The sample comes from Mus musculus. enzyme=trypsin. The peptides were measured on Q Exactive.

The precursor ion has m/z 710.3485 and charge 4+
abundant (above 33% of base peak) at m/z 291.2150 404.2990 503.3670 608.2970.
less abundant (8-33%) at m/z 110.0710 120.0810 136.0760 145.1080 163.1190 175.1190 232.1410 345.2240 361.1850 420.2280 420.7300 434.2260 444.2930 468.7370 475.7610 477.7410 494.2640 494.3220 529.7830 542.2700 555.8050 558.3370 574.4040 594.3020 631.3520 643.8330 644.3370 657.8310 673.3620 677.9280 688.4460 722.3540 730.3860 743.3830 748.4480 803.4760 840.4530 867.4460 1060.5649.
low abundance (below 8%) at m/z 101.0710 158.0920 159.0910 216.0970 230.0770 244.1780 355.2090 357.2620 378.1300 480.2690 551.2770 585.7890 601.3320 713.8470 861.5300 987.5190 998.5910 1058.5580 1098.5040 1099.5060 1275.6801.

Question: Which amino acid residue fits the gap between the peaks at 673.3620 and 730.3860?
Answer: A gap of 57.0240 fits glycine (G), residue mass 57.0215.

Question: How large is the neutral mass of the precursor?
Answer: A neutral mass of 2837.365 Da follows from (m/z − 1.00728) × 4.

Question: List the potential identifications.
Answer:
  (+144.10)-SIVNN(+0.98)GHSFNVEFDDSQDNAVLK(+144.10) (firm, 98%)

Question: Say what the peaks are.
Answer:
404.2990: y2
291.2150: y1
608.2970: b10^2
503.3670: y3
657.8310: b11^2
722.3540: b12^2
120.0810: immonium F
145.1080: whole tag
477.7410: b8^2
110.0710: immonium H
444.2930: b3
468.7370: b8-18^2
574.4040: y4
345.2240: b2
558.3370: b4
434.2260: b7^2
542.2700: b9-18^2
232.1410: b1
867.4460: b7
361.1850: int. FNV
673.3620: b5
688.4460: y5
730.3860: b6
803.4760: y6
551.2770: b9^2
101.0710: immonium Q
216.0970: int. SQ
378.1300: int. FDD
230.0770: int. NN(+0.98)

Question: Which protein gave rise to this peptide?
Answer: Carbonic anhydrase 2 (Ca2, P00920), residues 58 to 80; the same sequence is also encoded elsewhere (other genes: 1).

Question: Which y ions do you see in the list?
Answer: y1, y2, y3, y4, y5 and y6.